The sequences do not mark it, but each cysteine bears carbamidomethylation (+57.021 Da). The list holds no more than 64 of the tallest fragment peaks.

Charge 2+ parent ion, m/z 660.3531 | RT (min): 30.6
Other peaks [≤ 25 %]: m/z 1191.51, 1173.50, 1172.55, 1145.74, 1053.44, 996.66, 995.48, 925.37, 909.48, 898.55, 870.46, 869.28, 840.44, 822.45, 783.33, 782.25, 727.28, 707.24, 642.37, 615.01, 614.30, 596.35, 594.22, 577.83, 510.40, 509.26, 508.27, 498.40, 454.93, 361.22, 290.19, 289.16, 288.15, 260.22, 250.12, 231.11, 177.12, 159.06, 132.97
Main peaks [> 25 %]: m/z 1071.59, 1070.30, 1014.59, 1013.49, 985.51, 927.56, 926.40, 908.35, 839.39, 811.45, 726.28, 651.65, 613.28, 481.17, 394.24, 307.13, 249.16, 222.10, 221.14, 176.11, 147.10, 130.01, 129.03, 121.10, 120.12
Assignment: RLVEDILSSCK
Assignment confidence: 99%
Elemental formula: C55H98N16O19S; Theoretical neutral mass: 1318.6915 Da; Intensity explained: 45%; Bonds covered: 6 of 10; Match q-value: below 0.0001; Source protein: Maternal embryonic leucine zipper kinase (MELK, Q14680); Location: 640-650; Species: Homo sapiens; Observed mass: 1318.692 Da; Residues whose order the peaks leave open: R1-D5
Fragment matches: {"y1": 147.10, "y2": 307.13, "y3": 394.24, "y4": 481.17, "y5": 594.22, "y6": 707.24, "b5": 613.28, "b6": 726.28, "b7": 839.39, "b8": 926.40, "b9": 1013.49, "b10": 1173.50, "b5-NH3": 596.35, "b9-H2O": 995.48, "a1": 129.03, "b4 or b9-H2O++": 498.40, "y7 or b7-NH3": 822.45, "precursor-H2O++": 651.65, "b5 M+1": 614.30, "b6 M+1": 727.28, "b7 M+1": 840.44, "b9-H2O M+1": 996.66, "b9 M+1": 1014.59}

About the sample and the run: Species listed for the study: Homo sapiens and Human coronavirus OC43. Conditions of this sample: strain: HEK293; material: cells. Cleavage enzyme: trypsin. Mass spectrometer Orbitrap Fusion Lumos, fragmentation HCD. Fragment m/z values are accurate only to about 0.5.